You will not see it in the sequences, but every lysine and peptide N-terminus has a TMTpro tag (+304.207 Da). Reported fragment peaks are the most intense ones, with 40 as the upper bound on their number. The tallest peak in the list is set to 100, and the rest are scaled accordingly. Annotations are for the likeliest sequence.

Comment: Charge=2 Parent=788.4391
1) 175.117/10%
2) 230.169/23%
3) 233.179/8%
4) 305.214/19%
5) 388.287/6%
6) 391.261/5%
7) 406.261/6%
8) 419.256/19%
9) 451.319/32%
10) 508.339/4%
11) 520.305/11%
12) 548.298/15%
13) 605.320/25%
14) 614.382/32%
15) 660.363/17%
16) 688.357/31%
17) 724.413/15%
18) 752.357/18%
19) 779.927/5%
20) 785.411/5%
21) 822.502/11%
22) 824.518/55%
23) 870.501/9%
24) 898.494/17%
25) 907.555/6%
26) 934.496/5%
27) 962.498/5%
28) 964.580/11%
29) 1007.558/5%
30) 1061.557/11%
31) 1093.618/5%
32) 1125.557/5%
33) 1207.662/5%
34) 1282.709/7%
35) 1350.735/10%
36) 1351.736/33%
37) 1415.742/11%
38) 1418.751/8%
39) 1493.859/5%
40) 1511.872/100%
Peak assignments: 305.21 (whole tag), 391.26 (a1), 419.26 (b1), 451.32 (y1), 520.31 (a2), 548.30 (b2), 605.32 (b3), 614.38 (y2), 688.36 (b4-CH4SO), 752.36 (b4), 779.93 (precursor-NH3++), 785.41 (b5-CH4SO), 824.52 (y4), 898.49 (b6-CH4SO), 907.56 (y5-CH4SO), 934.50 (a6), 962.50 (b6), 964.58 (y6-CH4SO), 1061.56 (b7-CH4SO), 1093.62 (y7-CH4SO), 1125.56 (b7)
First choice: NEGM(+15.99)PIYK
Estimated confidence: 99%
Competing matches: none found
Calculated monoisotopic mass: 1574.8624 Da
Precursor error: +0.8 ppm
Share of listed intensity explained: 54%
Bonds covered: 6 of 7
Protein match: DnaJ homolog subfamily A member 4 (Dnaja4, Q9JMC3)
Protein's organism: Mus musculus
Order not fixed by the main ion series: P5-I6

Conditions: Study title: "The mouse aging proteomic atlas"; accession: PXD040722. This one is from Mus musculus. Conditions of this sample: strain: C57BL/6J; genotype: wild type; mixed in run: ages 6, 15, 24 and 30 months. Peptides were generated by digestion with trypsin. What were the spectra measured on? Orbitrap Fusion Lumos.